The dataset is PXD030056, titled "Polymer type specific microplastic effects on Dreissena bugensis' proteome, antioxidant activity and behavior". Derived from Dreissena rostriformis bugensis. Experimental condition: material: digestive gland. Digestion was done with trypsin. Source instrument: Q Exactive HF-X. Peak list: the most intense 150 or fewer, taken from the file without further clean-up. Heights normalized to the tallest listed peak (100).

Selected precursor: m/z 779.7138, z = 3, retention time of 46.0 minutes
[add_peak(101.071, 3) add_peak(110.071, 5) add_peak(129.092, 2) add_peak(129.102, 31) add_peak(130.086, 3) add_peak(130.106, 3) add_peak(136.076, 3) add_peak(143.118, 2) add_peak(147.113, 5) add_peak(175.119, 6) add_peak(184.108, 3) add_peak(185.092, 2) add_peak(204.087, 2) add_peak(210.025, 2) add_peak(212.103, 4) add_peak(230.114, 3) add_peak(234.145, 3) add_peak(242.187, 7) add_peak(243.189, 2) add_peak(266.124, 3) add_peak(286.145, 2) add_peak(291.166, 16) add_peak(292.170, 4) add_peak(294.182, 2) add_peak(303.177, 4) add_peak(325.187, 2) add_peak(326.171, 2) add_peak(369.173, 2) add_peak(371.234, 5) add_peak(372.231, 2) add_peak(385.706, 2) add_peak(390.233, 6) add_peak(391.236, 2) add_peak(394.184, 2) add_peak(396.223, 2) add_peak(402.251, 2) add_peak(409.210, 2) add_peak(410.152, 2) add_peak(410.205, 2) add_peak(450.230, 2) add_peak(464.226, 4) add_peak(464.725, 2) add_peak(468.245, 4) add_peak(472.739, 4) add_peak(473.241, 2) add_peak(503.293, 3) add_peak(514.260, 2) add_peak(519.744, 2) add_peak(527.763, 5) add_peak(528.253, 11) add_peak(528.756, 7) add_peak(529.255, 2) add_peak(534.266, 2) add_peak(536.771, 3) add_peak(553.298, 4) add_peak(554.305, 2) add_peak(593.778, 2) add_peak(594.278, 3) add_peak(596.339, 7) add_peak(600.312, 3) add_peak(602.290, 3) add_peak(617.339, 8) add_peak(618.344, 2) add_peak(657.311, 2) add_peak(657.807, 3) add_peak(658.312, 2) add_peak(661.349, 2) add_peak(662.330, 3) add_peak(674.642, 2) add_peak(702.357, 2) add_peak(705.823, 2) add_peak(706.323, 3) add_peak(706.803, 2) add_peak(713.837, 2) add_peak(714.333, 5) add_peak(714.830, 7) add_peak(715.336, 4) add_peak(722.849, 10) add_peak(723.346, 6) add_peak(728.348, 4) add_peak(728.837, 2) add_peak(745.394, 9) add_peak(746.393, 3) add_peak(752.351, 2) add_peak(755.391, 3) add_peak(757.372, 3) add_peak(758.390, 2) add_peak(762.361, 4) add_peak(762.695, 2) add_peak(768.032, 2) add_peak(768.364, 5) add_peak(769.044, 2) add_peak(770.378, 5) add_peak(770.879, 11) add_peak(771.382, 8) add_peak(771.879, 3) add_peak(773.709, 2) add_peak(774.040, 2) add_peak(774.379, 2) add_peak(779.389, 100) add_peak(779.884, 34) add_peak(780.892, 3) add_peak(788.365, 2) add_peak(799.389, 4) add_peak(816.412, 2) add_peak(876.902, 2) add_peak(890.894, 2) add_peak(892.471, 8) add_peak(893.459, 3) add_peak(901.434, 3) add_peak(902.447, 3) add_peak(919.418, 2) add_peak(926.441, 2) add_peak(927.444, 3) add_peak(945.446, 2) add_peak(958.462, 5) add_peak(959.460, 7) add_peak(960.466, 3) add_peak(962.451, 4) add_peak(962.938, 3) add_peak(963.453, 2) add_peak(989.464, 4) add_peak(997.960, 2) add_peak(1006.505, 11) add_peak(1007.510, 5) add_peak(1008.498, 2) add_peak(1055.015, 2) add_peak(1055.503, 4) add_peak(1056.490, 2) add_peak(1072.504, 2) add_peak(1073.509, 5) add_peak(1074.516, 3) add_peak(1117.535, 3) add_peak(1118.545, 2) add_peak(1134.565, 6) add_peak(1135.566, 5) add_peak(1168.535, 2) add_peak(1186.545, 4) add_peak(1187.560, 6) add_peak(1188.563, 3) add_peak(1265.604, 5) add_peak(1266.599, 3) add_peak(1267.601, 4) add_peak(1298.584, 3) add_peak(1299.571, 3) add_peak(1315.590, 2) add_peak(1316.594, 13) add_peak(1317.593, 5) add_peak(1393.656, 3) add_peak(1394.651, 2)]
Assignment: QTIAHQHQQMQNFQNTVQR
Certainty: 99%
Modifications: none
Monoisotopic mass: 2336.1192 Da
Precursor mass error: +0.1 ppm
Cleavages seen: 15 of 18
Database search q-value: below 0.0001
From protein: RRM domain-containing protein (DPMN_160408, A0A9D4EMS3)
Protein positions: 100-118
Measured neutral mass: 2336.120 Da
Marked peaks:
- a1, 101.071
- H immonium, 110.071
- y1, 175.119
- b2-18, 212.103
- b2, 230.114
- internal HQ, 266.124
- y2, 303.177
- b3-18, 325.187
- b3-17, 326.171
- internal QHQ, 394.184
- b4-18, 396.223
- y3, 402.251
- b8-17^2, 464.226
- b8-17^2 iso1, 464.725
- b8^2, 472.739
- b8^2 iso1, 473.241
- y4, 503.293
- b9-18^2, 527.763
- b9-17^2, 528.253
- b9-17^2 iso1, 528.756
- b9-17^2 iso2, 529.255
- b5-17, 534.266
- b9^2, 536.771
- b10-17^2, 593.778
- y5-17, 600.312
- b10^2, 602.290
- y5, 617.339
- y5 iso1, 618.344
- b11-18^2, 657.311
- b11-17^2, 657.807
- b11-17^2 iso1, 658.312
- b6-18, 661.349
- b6-17, 662.330
- b12-18^2, 714.333
- b12-17^2, 714.830
- b12-17^2 iso1, 715.336
- y6, 745.394
- y6 iso1, 746.393
- y12-18^2, 752.351
- p-18^3, 773.709
- p-18^3 iso1, 774.040
- p-18^3 iso2, 774.379
- b13-17^2, 788.365
- b7-17, 799.389
- b7, 816.412
- y7, 892.471
- b8-17, 927.444
- y15^2, 962.451
- y16^2, 997.960
- y8, 1006.505
- y8 iso1, 1007.510
- b9-17, 1055.503
- b18-17^2, 1073.509
- y9-17, 1117.535
- y9-17 iso1, 1118.545
- y9, 1134.565
- y9 iso1, 1135.566
- b10-17, 1186.545
- y10, 1265.604
- y10 iso1, 1266.599
- y10 iso2, 1267.601
- y11, 1393.656
- y11 iso1, 1394.651
Likely interfering peptide: LKENNGGSGFYVGSK (2+, m/z 778.89): y1 147.113, y2 234.145, b2 242.187, y3 291.166, y4 390.233, y5 553.298, y10 958.462, y11 1072.504, y13 1315.590